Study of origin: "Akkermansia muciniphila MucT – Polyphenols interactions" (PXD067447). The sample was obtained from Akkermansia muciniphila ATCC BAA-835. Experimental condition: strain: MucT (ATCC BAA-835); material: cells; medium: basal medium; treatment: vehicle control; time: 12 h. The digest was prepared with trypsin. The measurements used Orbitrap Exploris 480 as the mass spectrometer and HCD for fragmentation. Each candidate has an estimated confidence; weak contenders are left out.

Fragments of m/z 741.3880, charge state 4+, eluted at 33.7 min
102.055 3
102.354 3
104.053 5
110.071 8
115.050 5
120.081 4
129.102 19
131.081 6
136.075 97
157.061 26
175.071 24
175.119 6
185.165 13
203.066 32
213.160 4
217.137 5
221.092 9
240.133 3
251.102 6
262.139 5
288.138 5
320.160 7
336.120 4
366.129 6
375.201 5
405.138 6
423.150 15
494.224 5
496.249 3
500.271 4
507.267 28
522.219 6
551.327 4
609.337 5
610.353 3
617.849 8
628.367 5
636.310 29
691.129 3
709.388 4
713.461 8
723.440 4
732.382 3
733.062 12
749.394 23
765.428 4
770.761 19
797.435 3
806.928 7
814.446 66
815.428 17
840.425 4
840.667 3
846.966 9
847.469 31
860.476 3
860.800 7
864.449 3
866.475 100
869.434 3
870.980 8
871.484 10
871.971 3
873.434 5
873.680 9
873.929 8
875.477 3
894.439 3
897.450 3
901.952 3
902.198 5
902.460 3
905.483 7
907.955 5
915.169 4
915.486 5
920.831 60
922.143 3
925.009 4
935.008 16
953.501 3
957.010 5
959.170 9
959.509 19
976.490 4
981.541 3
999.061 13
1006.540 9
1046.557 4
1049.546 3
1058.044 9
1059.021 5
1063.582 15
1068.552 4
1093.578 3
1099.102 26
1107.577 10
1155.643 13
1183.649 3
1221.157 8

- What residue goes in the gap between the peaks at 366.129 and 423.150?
  Spacing 57.021 -> glycine (G), residue mass 57.021.

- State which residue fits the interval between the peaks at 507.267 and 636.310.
  The distance between the peaks is 129.043, which fits the residue mass of glutamate (E), 129.043.

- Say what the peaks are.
  y1+ = 175.119, y4+ = 507.267, y5+ = 636.310, y6+ = 749.394, y6++ = 375.201, y8+ = 905.483, y9+ = 1068.552, y13++ = 806.928, y14++ = 870.980, y15++ = 935.008, y16++ = 999.061, y17++ = 1063.582, y17+++ = 709.388, y18++ = 1099.102, y18+++ = 733.062, y19++ = 1155.643, y19+++ = 770.761, y20++ = 1221.157, y20+++ = 814.446, y21+++ = 847.469, y22+++ = 866.475, y23+++ = 920.831, y24+++ = 959.170, b2+ = 203.066, b3+ = 366.129, b4+ = 423.150, b5+ = 522.219, b13++ = 732.382, b18++ = 1058.044, b19++ = 1107.577, b4-H2O+ = 405.138, a2+ = 175.071, a5+ = 494.224, int(VL-CO) = 185.165, int(VL) = 213.160, int(YG) = 221.092, int(GVM) = 288.138, int(YGV) = 320.160, int(DYG) = 336.120, E immonium = 102.055, M immonium = 104.053, F immonium = 120.081, Y immonium = 136.075, y14++ M+1 = 871.484, y24+++ M+1 = 959.509

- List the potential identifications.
  SDYGVMLAEKQKLRFQYGVLEGQFR, very strong